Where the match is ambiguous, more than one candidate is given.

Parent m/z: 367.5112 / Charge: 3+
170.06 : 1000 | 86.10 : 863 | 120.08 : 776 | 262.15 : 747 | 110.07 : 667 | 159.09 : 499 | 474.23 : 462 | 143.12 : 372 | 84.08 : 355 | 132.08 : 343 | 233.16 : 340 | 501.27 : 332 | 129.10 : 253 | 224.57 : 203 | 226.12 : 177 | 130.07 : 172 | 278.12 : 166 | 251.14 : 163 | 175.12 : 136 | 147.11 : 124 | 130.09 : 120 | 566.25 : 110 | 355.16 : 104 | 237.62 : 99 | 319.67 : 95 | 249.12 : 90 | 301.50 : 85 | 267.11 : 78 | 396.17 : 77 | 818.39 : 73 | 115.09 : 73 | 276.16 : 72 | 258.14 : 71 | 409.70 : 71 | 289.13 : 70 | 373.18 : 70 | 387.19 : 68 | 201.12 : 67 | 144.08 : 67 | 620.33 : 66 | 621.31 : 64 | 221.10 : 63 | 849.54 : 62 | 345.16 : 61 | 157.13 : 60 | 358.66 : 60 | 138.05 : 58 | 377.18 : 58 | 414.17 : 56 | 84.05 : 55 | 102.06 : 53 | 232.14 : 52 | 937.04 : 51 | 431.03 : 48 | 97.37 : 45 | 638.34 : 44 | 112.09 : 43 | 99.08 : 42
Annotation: imm E-H2O 84.05; imm K-NH3 84.08; imm E 102.06; imm H 110.07; imm F 120.08; y1-H2O 129.10; y1-NH3 130.09; y1 147.11; imm W 159.09; y4 2+ 251.14; y2-H2O 258.14; y2 276.16; y5 2+ 319.67; int PQE 355.16; y3-NH3 387.19; y4 501.27
Peptide call: WFEHPQEK - 98%
Modifications: none
Formula: C52H69N13O14
Theoretical neutral mass: 1099.5087 Da
Mass error: +2.8 ppm
Share of listed intensity explained: 35%
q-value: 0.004
Order not fixed by the main ion series: W1-E3, P5-Q6

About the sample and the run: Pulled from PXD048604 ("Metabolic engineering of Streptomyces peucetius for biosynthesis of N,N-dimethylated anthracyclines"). Organism(s): Streptomyces peucetius subsp. caesius. Digestion of the proteins employed trypsin. The measurements used Q Exactive HF as the mass spectrometer and HCD for fragmentation.